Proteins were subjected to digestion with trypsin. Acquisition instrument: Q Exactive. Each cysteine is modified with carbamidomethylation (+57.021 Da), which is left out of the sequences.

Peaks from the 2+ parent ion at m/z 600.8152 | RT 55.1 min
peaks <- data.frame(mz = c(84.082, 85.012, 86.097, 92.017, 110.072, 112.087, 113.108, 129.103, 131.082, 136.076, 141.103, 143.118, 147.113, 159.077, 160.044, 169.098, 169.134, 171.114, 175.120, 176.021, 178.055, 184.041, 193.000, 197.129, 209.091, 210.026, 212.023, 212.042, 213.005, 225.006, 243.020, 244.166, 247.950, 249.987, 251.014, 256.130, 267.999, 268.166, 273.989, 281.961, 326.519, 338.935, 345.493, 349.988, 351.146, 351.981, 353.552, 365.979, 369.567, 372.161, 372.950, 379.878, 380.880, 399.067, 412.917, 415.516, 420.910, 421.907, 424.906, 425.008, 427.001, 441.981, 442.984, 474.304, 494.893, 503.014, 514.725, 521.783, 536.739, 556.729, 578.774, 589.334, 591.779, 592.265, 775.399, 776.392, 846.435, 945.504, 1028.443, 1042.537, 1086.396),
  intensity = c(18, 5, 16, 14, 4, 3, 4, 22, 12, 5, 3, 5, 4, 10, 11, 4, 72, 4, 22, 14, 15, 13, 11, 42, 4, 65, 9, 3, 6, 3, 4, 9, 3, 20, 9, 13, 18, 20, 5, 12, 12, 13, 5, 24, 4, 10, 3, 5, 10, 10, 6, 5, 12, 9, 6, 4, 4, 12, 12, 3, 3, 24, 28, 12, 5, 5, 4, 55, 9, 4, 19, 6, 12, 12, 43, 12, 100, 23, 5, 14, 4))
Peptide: SAPVAGEDSVLR, probability 99%
Mass error: +1.0 ppm; Matched intensity: 30%; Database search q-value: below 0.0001; Neutral mass: 1199.616 Da; Order not shown by the fragments: S1-A2, G6-E7, S9-L11
Peak assignments:
mz,ion
175.120,y1
474.304,y4
589.334,y5
775.399,y7
846.435,y8
945.504,y9
521.783,y10^2
159.077,b2
256.130,b3
131.082,a2
268.166,internal APV
86.097,imm(L/I)
112.087,imm(R-NH3)